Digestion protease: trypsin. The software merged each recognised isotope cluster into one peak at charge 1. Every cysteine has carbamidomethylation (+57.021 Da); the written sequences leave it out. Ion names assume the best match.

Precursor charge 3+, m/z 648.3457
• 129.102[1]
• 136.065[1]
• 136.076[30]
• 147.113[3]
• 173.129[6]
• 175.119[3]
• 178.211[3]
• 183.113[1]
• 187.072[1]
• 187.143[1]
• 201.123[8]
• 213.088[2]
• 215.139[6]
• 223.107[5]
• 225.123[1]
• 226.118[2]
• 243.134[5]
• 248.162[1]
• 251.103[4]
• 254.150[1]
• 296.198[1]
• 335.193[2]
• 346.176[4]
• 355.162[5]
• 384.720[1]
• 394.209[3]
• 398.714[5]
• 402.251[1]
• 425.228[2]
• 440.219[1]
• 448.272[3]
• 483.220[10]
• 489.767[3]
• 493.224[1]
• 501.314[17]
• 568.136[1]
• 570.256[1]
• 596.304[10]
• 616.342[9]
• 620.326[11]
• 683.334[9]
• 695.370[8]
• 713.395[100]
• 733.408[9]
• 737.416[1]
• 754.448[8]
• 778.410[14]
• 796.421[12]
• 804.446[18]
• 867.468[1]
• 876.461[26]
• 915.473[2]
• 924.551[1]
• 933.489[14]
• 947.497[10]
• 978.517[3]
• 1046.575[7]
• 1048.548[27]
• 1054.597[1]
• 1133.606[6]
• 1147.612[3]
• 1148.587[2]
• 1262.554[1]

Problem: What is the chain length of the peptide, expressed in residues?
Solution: 17 residues long.

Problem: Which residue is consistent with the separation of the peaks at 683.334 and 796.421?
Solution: A difference of 113.087 is observed; it matches leucine or isoleucine (L/I), residue mass 113.084.

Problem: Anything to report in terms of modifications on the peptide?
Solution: No reportable modification.

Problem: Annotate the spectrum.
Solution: 136.08 -> imm Y; 173.13 -> a2; 175.12 -> y1; 183.11 -> b2-H2O; 201.12 -> b2; 213.09 -> int. PD; 226.12 -> int. PQ; 355.16 -> int. PQE; 402.25 -> y3; 483.22 -> int. PQEQ; 501.31 -> y4; 596.30 -> int. PQEQI; 616.34 -> y5; 683.33 -> b6; 695.37 -> int. PQEQIV; 713.40 -> y6; 778.41 -> b7-H2O; 796.42 -> b7; 876.46 -> y7; 915.47 -> y16 2+; 947.50 -> y8; 1048.55 -> y9; 1147.61 -> y10

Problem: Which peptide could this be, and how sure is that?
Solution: {"LSPQEQIVTAYPDVQVR": "99%"}

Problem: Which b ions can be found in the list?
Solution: b2, b6 and b7.